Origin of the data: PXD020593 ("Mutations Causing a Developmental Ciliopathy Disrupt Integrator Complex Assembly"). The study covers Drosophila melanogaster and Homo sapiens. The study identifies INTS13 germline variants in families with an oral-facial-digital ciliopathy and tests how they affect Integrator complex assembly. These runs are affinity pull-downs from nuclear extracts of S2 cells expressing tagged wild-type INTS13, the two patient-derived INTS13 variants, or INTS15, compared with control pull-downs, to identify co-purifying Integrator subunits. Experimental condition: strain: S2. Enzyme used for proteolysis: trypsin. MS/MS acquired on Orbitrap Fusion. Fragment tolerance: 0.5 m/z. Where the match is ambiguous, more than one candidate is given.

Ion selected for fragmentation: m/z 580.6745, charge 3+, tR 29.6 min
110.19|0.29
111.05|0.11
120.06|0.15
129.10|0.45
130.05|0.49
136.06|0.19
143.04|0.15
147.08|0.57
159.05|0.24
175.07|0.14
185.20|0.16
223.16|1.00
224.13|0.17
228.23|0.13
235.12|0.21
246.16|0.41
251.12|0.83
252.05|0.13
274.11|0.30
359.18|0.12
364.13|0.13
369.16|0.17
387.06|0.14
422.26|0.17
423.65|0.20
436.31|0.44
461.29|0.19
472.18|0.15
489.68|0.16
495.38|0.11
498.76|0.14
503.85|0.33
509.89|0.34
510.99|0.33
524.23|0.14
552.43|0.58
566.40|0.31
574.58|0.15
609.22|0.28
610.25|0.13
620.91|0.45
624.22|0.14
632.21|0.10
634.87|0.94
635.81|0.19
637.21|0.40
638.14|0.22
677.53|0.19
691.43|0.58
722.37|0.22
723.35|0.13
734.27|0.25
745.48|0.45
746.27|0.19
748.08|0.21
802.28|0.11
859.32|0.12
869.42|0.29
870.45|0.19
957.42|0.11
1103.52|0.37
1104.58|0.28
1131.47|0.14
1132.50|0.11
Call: HISWLPHFLHLLVK
Certainty: 99%
Elemental formula: C87H130N22O16; Monoisotopic mass: 1739.0035 Da; Share of listed intensity explained: 67%; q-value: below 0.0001; From protein: Protein asunder (Asun, Q9VEX5); Residues: 474-487; Neutral mass: 1739.002 Da; Residues whose order the peaks leave open: S3-W4
Explained peaks:
mz,ion
147.08,y1 +K
246.16,y2 +V
359.18,y3 +L
472.18,y4 +L
722.37,y6 +LH
869.42,y7 +F
503.85,y8++ +H
1103.52,y9 +P
552.43,y9++
745.48,y12++ +SWL
802.28,y13++ +I
251.12,b2 +HI
524.23,b4 +SW
637.21,b5 +L
734.27,b6 +P
436.31,b7++ +H
509.89,b8++ +F
1131.47,b9 +L
566.40,b9++
634.87,b10++ +H
423.65,b10+++
691.43,b11++ +L
461.29,b11+++
748.08,b12++ +L
129.10,y1-H2O
223.16,a2
574.58,prec-H2O+++
120.06,imm(F)
159.05,imm(W)
638.14,b5 isotope
723.35,y6 isotope
870.45,y7 isotope
1104.58,y9 isotope
1132.50,b9 isotope